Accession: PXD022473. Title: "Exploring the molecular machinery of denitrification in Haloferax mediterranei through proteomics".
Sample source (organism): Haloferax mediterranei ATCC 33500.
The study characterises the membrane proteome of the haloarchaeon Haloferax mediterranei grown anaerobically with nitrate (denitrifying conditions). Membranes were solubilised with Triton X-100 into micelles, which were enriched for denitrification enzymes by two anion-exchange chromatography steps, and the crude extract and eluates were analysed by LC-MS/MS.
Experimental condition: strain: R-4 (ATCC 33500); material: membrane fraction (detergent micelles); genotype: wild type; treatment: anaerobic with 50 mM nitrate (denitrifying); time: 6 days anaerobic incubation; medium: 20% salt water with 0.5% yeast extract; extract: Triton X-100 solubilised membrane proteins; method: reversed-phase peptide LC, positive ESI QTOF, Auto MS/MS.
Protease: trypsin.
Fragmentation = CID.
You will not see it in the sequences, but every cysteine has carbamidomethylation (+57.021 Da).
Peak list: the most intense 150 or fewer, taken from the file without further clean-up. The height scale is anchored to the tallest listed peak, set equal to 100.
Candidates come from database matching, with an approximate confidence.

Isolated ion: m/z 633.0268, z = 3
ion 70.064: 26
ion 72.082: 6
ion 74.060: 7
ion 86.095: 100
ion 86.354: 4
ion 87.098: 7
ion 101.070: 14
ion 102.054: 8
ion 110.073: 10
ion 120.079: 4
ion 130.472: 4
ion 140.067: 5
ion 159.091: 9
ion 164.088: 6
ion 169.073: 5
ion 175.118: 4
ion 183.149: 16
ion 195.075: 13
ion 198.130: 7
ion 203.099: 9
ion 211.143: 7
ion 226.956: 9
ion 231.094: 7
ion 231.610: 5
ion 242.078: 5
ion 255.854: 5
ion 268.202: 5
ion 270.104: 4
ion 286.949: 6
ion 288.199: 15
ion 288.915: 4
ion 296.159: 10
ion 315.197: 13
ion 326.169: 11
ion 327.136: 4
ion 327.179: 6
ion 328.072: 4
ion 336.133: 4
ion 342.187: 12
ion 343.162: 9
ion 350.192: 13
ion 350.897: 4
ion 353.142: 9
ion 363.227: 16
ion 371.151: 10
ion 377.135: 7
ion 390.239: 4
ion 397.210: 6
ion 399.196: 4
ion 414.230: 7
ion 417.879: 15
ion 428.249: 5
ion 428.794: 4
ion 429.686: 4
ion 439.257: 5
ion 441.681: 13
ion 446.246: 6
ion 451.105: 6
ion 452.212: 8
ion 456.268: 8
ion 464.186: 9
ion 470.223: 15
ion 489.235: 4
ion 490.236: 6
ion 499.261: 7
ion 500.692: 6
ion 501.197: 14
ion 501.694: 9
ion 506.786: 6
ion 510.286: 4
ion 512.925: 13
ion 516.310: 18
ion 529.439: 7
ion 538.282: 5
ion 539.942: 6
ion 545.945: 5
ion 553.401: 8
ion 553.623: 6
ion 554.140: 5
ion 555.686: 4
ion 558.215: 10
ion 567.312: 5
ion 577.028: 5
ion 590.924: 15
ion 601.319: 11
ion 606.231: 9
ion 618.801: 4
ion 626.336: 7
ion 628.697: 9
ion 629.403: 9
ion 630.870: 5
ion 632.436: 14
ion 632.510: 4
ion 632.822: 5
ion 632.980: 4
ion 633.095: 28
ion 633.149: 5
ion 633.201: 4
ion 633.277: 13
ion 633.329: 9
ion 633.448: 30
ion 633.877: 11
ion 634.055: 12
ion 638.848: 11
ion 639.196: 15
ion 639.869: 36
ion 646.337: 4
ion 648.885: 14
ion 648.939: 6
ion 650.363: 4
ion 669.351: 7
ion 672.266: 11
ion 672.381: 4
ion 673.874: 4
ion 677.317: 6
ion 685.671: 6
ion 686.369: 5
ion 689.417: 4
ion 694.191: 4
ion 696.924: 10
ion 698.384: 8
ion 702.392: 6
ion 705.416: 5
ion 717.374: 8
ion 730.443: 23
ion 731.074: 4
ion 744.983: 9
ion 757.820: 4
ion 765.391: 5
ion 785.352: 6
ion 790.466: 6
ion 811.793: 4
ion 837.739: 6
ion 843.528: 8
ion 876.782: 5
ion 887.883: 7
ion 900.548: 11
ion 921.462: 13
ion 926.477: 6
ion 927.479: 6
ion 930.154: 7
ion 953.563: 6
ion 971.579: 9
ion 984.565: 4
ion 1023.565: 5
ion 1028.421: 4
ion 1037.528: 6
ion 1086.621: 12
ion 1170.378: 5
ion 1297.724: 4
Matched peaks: 175.118 -> y1 +R, 288.199 -> y2 +L, 516.310 -> y4 +EV, 629.403 -> y5 +I, 315.197 -> y5²⁺, 730.443 -> y6 +T, 843.528 -> y7 +L, 900.548 -> y8 +G, 971.579 -> y9 +A, 1086.621 -> y10 +D, 648.885 -> y12²⁺ +PI, 705.416 -> y13²⁺ +L, 231.094 -> b2 +ET, 601.319 -> b6, 698.384 -> b7 +P, 926.477 -> b9 +ID, 953.563 -> y9-H2O, 639.869 -> y12-H2O²⁺, 270.104 -> b3-H2O, 371.151 -> b4-H2O, 470.223 -> b5-H2O, 102.054 -> a1, 203.099 -> a2, 326.169 -> internal PID, 397.210 -> internal PIDA, 439.257 -> internal LPID, 567.312 -> internal PIDAGL, 70.064 -> P immonium, 72.082 -> V immonium, 74.060 -> T immonium, 86.095 -> L/I immonium, 87.098 -> L/I immonium 13C, 927.479 -> b9 13C
Interpretation: ETGTVLPIDAGLTIEVLR
Chance of being right: 99%
Calculated monoisotopic mass: 1896.0568 Da
Share of listed intensity explained: 34%
Cleavages seen: 13 of 17
Neutral mass: 1896.059 Da
Stretches of unproven order: E1-T2, G3-V5, E15-V16